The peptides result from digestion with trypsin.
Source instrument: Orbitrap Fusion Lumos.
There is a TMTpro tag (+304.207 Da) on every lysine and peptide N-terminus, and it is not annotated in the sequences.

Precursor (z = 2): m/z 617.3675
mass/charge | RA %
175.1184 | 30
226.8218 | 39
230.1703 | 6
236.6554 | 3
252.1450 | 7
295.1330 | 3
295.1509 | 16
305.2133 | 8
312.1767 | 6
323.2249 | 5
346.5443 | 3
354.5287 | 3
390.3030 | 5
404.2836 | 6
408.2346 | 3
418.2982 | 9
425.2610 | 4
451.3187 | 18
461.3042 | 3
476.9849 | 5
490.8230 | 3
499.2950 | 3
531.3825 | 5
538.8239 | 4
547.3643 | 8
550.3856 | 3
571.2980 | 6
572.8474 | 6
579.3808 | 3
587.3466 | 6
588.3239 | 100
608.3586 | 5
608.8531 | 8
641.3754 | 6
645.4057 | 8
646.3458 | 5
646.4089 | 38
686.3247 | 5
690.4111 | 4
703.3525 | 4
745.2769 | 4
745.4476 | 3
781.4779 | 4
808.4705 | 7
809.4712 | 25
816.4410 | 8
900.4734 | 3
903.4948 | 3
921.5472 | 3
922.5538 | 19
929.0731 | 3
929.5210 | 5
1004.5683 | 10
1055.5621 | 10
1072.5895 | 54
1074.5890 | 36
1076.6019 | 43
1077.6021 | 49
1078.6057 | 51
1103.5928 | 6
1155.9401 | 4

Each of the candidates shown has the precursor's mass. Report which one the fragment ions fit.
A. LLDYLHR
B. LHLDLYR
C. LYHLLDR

Option: A; peptide: LLDYLHR. Matched b and y ions by option: 11 for A, 3 for B and 3 for C.

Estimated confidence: 0.99
Assignments:
m/z 175.1184: y1
m/z 312.1767: y2
m/z 425.2610: y3
m/z 588.3239: y4
m/z 703.3525: y5
m/z 816.4410: y6
m/z 418.2982: b1
m/z 531.3825: b2
m/z 646.4089: b3
m/z 809.4712: b4
m/z 922.5538: b5
m/z 295.1509: y2-NH3
m/z 408.2346: y3-NH3
m/z 571.2980: y4-NH3
m/z 686.3247: y5-NH3
m/z 390.3030: a1
m/z 781.4779: a4
m/z 608.3586: precursor-H2O^2
m/z 608.8531: precursor-NH3^2
m/z 305.2133: cleaved tag